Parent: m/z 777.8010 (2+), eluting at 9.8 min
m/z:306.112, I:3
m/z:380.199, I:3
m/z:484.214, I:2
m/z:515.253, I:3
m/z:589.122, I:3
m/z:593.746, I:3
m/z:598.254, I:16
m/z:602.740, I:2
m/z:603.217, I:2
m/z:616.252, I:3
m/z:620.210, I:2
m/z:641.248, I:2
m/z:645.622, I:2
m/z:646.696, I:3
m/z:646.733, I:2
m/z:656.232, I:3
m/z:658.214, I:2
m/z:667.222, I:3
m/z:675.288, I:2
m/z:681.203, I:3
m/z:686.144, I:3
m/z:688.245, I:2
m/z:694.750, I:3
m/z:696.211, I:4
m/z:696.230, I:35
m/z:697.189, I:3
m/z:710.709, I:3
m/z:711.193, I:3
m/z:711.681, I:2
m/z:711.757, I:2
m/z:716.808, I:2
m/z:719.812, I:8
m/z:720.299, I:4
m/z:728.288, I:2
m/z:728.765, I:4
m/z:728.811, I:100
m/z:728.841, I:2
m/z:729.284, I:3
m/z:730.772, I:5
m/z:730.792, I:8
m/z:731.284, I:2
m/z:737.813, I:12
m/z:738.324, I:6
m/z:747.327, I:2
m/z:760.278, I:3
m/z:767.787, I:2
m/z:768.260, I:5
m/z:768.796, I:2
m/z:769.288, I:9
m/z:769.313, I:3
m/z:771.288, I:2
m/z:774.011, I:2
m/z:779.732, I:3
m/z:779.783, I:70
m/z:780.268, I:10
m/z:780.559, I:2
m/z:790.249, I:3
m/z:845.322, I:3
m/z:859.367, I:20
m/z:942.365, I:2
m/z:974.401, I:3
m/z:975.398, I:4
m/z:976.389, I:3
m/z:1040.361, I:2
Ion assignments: 515.25 (y4) | 675.29 (y5) | 859.37 (y7) | 974.40 (y8) | 696.23 (b5) | 1040.36 (b8) | 598.25 (b5-H3PO4) | 942.37 (b8-H3PO4) | 728.81 (parent-H3PO4²⁺) | 768.80 (parent-H2O²⁺) | 769.29 (parent-NH3²⁺) | 975.40 (y8 iso1)
Match: RQS[Phospho]EDPSC[Carbamidomethyl]PNER
Confidence in the match: 90%
Chemical formula: C56H92N21O27PS
Calculated monoisotopic mass: 1553.5930 Da
Share of listed intensity explained: 45%
Bond coverage: 4 of 11
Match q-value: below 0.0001
Protein match: Anoctamin-6 (ANO6, Q4KMQ2)
Taxon: Homo sapiens
Measured neutral mass: 1553.587 Da
Order not shown by the fragments: R1-E4, P6-S7, P9-R12

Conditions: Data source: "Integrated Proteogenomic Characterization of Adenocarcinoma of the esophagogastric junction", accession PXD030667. Sample organism: Homo sapiens. Proteins were digested with trypsin. Spectrometer: autoflex.